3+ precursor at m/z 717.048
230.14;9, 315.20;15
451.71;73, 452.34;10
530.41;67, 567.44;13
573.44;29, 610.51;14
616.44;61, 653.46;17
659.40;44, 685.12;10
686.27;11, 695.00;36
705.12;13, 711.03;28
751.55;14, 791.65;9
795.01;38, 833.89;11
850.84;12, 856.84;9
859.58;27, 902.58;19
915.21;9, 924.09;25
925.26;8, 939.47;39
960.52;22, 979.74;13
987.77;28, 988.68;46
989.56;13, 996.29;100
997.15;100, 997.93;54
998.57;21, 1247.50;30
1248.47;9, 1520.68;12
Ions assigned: y3^2 = 315.20 | y6 = 902.58 | y6^2 = 451.71 | y8^2 = 695.00 | y9^2 = 751.55 | y10^2 = 795.01 | y10^3 = 530.41 | y11^2 = 859.58 | y11^3 = 573.44 | y12^2 = 924.09 | y12^3 = 616.44 | y13^2 = 988.68 | b8 = 1247.50 | b11 = 1520.68 | b12^2 = 939.47 | y12-H2O^2 = 915.21 | b13^3 or y13^3 = 659.40 | prec-H2O^3 = 711.03 | b8 iso1 = 1248.47
Rank 1: [Acetyl]-MEEESIK[TMT6plex]EGSEK[TMT6plex]PR - confident
Bonds covered: 9 of 13 | Organism: Mus musculus | Neutral mass: 2148.122 Da

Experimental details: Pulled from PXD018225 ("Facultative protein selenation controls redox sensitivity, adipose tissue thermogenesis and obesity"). organism=Mus musculus. Digest: trypsin. Setup: LTQ Orbitrap Velos, CID. Low-resolution MS/MS; allow 0.5 m/z on fragment masses.